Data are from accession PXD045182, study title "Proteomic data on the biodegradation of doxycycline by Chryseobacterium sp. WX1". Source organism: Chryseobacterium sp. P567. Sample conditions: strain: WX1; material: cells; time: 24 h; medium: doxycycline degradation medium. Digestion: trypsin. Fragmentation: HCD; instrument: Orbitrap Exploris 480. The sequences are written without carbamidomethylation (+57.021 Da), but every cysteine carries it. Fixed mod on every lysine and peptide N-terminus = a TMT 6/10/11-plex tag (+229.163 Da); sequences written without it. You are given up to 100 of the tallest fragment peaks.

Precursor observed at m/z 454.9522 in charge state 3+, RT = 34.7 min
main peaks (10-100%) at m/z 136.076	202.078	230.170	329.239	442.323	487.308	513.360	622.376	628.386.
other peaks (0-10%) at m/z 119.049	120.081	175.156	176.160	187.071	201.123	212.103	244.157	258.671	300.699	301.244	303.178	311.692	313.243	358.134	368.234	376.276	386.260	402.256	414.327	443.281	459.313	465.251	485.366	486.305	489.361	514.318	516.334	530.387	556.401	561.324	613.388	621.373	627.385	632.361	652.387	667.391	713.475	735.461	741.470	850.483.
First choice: VLADIYT(-h2o)K
Reliability: highly likely
Modifications: dehydration on T7
Precursor mass error: +1.7 ppm
Bonds covered: 7 of 7
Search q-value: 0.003
Precursor neutral mass: 1361.835 Da
Order not fixed by the main ion series: none
Peak assignments:
y1	376.276
y2	459.313
y3	622.376
y3(2+)	311.692
y4	735.461
y4(2+)	368.234
y5	850.483
b1	329.239
b2	442.323
b3	513.360
b4	628.386
b5	741.470
y3-NH3(2+)	303.178
a1	301.244
a2	414.327
a3	485.366
a5	713.475
internal AD	187.071
imm. Y	136.076
whole tag	230.170